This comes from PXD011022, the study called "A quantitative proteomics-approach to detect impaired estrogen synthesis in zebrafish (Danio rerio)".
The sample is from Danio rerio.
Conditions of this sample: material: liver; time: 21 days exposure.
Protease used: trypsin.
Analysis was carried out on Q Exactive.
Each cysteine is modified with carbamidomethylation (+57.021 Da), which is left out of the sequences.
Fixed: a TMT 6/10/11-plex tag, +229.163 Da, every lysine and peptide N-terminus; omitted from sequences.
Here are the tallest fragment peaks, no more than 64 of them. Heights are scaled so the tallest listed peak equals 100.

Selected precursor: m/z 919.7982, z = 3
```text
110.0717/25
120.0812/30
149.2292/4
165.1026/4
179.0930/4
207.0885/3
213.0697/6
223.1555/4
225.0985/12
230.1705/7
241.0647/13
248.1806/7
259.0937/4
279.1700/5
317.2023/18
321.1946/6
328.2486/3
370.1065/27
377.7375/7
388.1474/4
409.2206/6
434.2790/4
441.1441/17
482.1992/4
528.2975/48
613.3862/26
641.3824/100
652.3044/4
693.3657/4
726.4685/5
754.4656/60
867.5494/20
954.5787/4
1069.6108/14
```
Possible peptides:
#1 SPNIILSDANMEEAVEQSHIALF: good, 90%
Mods: only the fixed ones | Precursor error: -6.0 ppm | Intensity explained: 78% | Bonds covered: 8 of 22 | Protein: aldehyde dehydrogenase (NAD(+)) (aldh2.2, Q6TH48) | Position in protein: 289-311 | Taxon: Danio rerio
Explained peaks:
H immonium	110.0717
F immonium	120.0812
SH-H2O internal	207.0885
SH internal	225.0985
tag ion	230.1705
EE internal	259.0937
y2	279.1700
b1	317.2023
SDAN internal	388.1474
SHIA internal	409.2206
EQSH internal	482.1992
b3	528.2975
a4	613.3862
b4	641.3824
a5	726.4685
b5	754.4656
b6	867.5494
b7	954.5787
b8	1069.6108